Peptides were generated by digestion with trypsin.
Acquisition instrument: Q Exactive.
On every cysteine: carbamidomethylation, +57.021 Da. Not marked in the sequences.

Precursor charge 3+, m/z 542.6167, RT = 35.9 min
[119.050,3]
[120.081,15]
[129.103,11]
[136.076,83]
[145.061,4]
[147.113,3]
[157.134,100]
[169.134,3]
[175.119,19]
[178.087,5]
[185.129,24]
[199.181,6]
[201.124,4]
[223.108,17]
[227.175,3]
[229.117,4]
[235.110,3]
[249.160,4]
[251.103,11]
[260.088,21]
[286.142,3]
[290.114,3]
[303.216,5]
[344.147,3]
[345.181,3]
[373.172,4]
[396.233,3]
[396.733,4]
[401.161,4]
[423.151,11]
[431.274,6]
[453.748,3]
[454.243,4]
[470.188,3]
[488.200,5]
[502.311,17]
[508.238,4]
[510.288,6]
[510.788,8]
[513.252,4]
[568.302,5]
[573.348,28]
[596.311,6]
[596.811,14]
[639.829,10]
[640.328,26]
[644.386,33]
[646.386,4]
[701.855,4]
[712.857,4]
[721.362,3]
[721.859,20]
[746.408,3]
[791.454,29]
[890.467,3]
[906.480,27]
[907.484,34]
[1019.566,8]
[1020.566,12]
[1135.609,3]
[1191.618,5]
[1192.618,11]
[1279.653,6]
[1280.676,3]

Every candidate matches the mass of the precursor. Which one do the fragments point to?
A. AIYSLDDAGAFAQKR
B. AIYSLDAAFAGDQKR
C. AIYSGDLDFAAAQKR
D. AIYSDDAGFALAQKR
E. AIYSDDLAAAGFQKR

C, peptide AIYSGDLDFAAAQKR. Count of matched b and y ions: 9 for A, 8 for B, 17 for C, 9 for D and 8 for E.

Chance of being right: 99%
Matched peaks: [(157.134, "a2"), (136.076, "imm(Y)"), (644.386, "y6"), (791.454, "y7"), (573.348, "y5"), (906.480, "y8"), (185.129, "b2"), (260.088, "SGD internal"), (175.119, "y1"), (223.108, "YS-CO internal"), (502.311, "y4"), (120.081, "imm(F)"), (423.151, "YSGD internal"), (251.103, "YS internal"), (639.829, "y12++"), (1019.566, "y9"), (431.274, "y3"), (596.311, "y11++"), (510.288, "y9++"), (303.216, "y2"), (1191.618, "y11"), (229.117, "DL internal"), (201.124, "DL-CO internal"), (373.172, "SGDL internal"), (145.061, "SG internal"), (396.233, "y7++"), (344.147, "DLD internal"), (286.142, "GDL internal"), (453.748, "y8++"), (721.362, "y13++")]